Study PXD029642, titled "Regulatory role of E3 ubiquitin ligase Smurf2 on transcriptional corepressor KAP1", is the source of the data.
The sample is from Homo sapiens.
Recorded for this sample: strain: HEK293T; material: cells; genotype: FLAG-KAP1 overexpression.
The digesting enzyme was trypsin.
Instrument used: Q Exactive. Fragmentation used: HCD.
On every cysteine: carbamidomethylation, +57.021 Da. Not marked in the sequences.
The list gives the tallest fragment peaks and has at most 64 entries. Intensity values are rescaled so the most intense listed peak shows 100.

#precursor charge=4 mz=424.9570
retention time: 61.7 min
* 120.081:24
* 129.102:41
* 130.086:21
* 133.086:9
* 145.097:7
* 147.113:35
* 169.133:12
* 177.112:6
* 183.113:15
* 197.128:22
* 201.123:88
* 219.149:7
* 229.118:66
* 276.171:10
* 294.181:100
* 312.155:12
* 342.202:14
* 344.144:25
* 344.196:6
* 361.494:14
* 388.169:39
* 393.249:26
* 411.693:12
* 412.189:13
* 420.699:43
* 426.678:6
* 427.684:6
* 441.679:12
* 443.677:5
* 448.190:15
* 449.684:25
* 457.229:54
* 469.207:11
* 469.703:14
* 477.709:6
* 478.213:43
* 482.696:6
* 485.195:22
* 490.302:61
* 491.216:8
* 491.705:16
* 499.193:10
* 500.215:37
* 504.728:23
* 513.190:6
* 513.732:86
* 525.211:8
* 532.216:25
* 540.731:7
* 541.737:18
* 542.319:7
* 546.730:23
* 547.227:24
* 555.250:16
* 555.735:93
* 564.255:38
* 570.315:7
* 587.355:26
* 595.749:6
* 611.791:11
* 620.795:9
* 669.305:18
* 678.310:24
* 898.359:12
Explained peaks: 120.081 -> F immonium, 129.102 -> y1-H2O, 130.086 -> y1-NH3, 147.113 -> y1, 197.128 -> y3^2, 201.123 -> a2, 229.118 -> b2, 276.171 -> y2-H2O, 294.181 -> y2, 342.202 -> b3, 344.144 -> internal DLD, 344.196 -> internal PVF, 393.249 -> y3, 420.699 -> p-NH3^4, 457.229 -> b4, 469.207 -> y8-H2O^2, 469.703 -> y8-NH3^2, 478.213 -> y8^2, 490.302 -> y4, 504.728 -> y9-H2O^2, 513.732 -> y9^2, 542.319 -> a5, 555.250 -> y10-H2O^2, 564.255 -> y10^2, 570.315 -> b5, 587.355 -> y5, 611.791 -> y11-H2O^2, 620.795 -> y11^2, 669.305 -> y12-H2O^2, 678.310 -> y12^2
Candidates:
1. LDLDLTADSQPPVFK, carrying a calcium ion in place of two protons (+37.947 Da) at an undetermined site 90%
Protein match: Transcription intermediary factor 1-beta (TRIM28, Q13263)